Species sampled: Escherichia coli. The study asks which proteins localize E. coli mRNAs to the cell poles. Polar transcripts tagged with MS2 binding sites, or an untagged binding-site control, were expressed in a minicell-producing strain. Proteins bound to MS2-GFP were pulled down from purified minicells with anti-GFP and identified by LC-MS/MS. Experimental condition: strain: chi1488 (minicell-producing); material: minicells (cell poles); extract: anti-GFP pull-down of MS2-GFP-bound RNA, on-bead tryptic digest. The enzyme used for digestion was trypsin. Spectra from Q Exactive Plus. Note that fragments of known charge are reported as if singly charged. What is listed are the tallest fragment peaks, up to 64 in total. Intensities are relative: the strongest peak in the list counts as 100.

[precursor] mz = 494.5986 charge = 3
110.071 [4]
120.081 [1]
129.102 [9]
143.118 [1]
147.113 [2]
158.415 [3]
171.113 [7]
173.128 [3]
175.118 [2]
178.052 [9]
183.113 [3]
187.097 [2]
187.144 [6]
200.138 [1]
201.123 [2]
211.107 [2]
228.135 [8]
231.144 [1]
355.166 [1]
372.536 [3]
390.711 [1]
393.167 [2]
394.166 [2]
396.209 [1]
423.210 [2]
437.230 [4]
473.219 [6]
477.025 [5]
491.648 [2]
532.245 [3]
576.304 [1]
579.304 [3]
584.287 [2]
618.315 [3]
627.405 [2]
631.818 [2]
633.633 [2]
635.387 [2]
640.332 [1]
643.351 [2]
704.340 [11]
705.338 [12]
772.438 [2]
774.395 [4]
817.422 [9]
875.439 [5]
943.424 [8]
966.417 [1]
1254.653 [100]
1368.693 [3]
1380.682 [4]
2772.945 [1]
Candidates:
* INPGNIGNEERIR [90%]
Molecular formula: C61H104N22O21
Monoisotopic mass: 1480.7746 Da
Cleavages seen: 5 of 12
From protein: 4-hydroxy-3-methylbut-2-en-1-yl diphosphate synthase (flavodoxin) (ispG, P62622)
Order not shown by the fragments: G4-I6, G7-I12
Assignments: 143.12 [internal IG-CO]; 171.11 [internal IG]; 175.12 [y1]; 200.14 [a2]; 211.11 [b2-NH3]; 228.14 [b2]; 437.23 [y7²⁺]; 579.30 [y10²⁺]; 1254.65 [y11]; 1368.69 [y12]